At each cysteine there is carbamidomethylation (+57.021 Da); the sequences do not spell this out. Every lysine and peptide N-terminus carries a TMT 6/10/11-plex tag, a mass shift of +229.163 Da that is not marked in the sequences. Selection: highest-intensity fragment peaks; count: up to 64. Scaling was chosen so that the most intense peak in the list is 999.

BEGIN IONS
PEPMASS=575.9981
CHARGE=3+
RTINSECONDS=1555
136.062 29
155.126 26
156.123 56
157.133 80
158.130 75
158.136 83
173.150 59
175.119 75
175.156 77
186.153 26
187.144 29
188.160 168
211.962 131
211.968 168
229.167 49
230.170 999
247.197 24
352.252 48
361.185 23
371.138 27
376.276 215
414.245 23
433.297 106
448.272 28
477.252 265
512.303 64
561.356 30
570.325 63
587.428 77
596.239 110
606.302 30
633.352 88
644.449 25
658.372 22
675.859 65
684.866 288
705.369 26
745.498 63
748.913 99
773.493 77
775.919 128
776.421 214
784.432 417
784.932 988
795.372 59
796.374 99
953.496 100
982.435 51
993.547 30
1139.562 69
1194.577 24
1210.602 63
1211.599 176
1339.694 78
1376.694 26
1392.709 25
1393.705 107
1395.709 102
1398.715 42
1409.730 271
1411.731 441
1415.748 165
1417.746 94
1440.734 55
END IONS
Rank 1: unassigned

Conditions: Taxonomy: Mus musculus. The sample: material: liver. Enzyme used for proteolysis: trypsin. Acquisition was done on Q Exactive HF.